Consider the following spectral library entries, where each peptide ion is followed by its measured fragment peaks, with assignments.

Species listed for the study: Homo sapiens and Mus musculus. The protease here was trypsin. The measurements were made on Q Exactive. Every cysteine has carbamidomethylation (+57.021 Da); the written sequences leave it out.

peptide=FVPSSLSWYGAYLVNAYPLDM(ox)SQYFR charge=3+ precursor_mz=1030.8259
119.049 ... 5
120.081 ... 37 = imm. F
136.075 ... 88 = imm. Y
158.092 ... 8 = y1-NH3
159.091 ... 5 = imm. W
175.119 ... 14 = y1
178.053 ... 5
183.149 ... 16 = internal PL-CO
185.092 ... 9 = internal PS
186.087 ... 10 = internal NA
210.024 ... 6
211.143 ... 9 = internal PL
214.118 ... 11 = internal VN
219.148 ... 46 = a2
247.143 ... 20 = b2
254.113 ... 11 = internal PSS-H2O
272.123 ... 8 = internal PSS
285.155 ... 10 = internal VNA
292.128 ... 8 = internal QY
322.186 ... 9 = y2
326.171 ... 8 = internal PLD
327.202 ... 7 = internal LVN
349.150 ... 9 = internal NAY
367.197 ... 10
385.207 ... 9 = internal PSSL
398.240 ... 5 = internal LVNA
405.213 ... 6 = internal GAYL
472.240 ... 7 = internal PSSLS
475.225 ... 5
485.248 ... 12 = y3
554.775 ... 8 = y9-CH4SO²⁺
556.754 ... 6
586.772 ... 54 = y9²⁺
613.299 ... 13 = y4
631.341 ... 6 = b6
640.305 ... 6
658.317 ... 7 = internal PSSLSW
668.302 ... 11 = y10²⁺
689.362 ... 7
700.342 ... 10 = y5
755.369 ... 25
755.871 ... 27
783.376 ... 13 = y6-CH4SO
821.383 ... 7
847.373 ... 12 = y6
852.427 ... 6
898.403 ... 12 = y7-CH4SO
949.439 ... 17
962.400 ... 16 = y7
1011.486 ... 6 = y8-CH4SO
1075.477 ... 7 = y8
1108.539 ... 78 = y9-CH4SO
1112.500 ... 17
1125.532 ... 7
1172.537 ... 100 = y9
1195.577 ... 7 = b11
1225.582 ... 11
1271.600 ... 10 = y10-CH4SO
1325.654 ... 6
1335.603 ... 14 = y10
1358.641 ... 5 = b12
1456.684 ... 5 = y12-CH4SO
1457.678 ... 5 = y12-CH4SO iso1
1520.673 ... 7 = y12
Match confidence: 99%

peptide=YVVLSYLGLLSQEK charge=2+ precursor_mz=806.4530
101.071 ... 5 = imm. Q
110.071 ... 2
120.081 ... 9
129.102 ... 6 = y1-H2O
130.086 ... 3 = y1-NH3
136.075 ... 54 = imm. Y
147.112 ... 6 = y1
178.052 ... 4
185.164 ... 11 = internal VL-CO
199.144 ... 3 = internal VV
201.122 ... 4 = internal LS
210.024 ... 5
213.159 ... 9 = internal VL
216.097 ... 3 = internal SQ
223.107 ... 3 = internal SY-CO
235.143 ... 75 = a2
240.134 ... 2
251.102 ... 3 = internal SY
258.107 ... 3 = internal QE
258.144 ... 4 = y2-H2O
263.138 ... 100 = b2
276.154 ... 6 = y2
277.153 ... 4 = internal YL
282.180 ... 4 = internal VLS-H2O
284.197 ... 4 = internal LGL
300.191 ... 4 = internal VLS
317.184 ... 4
345.139 ... 3 = internal SQE
346.175 ... 6 = internal LSY-H2O
350.169 ... 2
362.206 ... 33 = b3
364.184 ... 5 = internal LSY
376.224 ... 5
386.202 ... 5 = y3-H2O
387.187 ... 7 = y3-NH3
396.153 ... 2
403.193 ... 4
404.212 ... 7 = y3
417.248 ... 3
431.223 ... 4
445.247 ... 4
447.294 ... 2 = a4
463.254 ... 3 = internal VLSY
475.291 ... 4 = b4
491.244 ... 36 = y4
495.224 ... 5
516.276 ... 5
534.292 ... 3
544.306 ... 3 = b5-H2O
562.323 ... 2 = b5
594.288 ... 4
604.329 ... 17 = y5
608.308 ... 3
629.361 ... 3
647.375 ... 4
717.411 ... 7 = y6
756.417 ... 2 = y7-H2O
774.434 ... 44 = y7
887.517 ... 21 = y8
1050.579 ... 18 = y9
1137.613 ... 39 = y10
1250.694 ... 20 = y11
1252.690 ... 2
1349.761 ... 14 = y12
Match confidence: 99%

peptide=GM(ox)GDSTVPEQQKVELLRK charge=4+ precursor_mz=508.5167
101.071 ... 6 = imm. Q
102.055 ... 4 = imm. E
110.071 ... 4
120.081 ... 4
124.039 ... 22
129.102 ... 33 = y1-H2O
130.065 ... 5
130.086 ... 15 = y1-NH3
136.075 ... 14
147.112 ... 30 = y1
159.091 ... 7
173.128 ... 5
175.119 ... 11
178.053 ... 6
188.037 ... 9
199.107 ... 12 = internal PE-CO
205.063 ... 11 = b2
210.024 ... 10
214.118 ... 7
227.101 ... 15 = internal PE
240.097 ... 5
260.196 ... 6
265.088 ... 4
303.213 ... 4 = y2
343.123 ... 4
355.160 ... 12 = internal PEQ
377.111 ... 9 = b4
413.905 ... 5
446.273 ... 10
456.604 ... 41 = y11³⁺
483.220 ... 6 = internal PEQQ
498.304 ... 4
498.808 ... 4 = y8-NH3²⁺
500.267 ... 5
501.191 ... 12 = b6-CH4SO
529.169 ... 12
529.382 ... 11 = y4
530.162 ... 6
547.180 ... 19 = b6-H2O
562.349 ... 13 = y9-H2O²⁺
562.843 ... 21 = y9-NH3²⁺
565.191 ... 14 = b6
571.281 ... 28
571.358 ... 8 = y9²⁺
572.273 ... 6
600.265 ... 5 = b7-CH4SO
611.329 ... 5
611.821 ... 7
620.354 ... 18
626.871 ... 9 = y10-H2O²⁺
627.370 ... 9 = y10-NH3²⁺
635.877 ... 16 = y10²⁺
658.423 ... 22 = y5
660.337 ... 4
666.386 ... 7
675.891 ... 9 = y11-NH3²⁺
684.402 ... 100 = y11²⁺
757.359 ... 24
757.492 ... 19 = y6
842.452 ... 9
870.441 ... 16
885.580 ... 11 = y7
1013.638 ... 6 = y8
1141.699 ... 5 = y9
Match confidence: 99%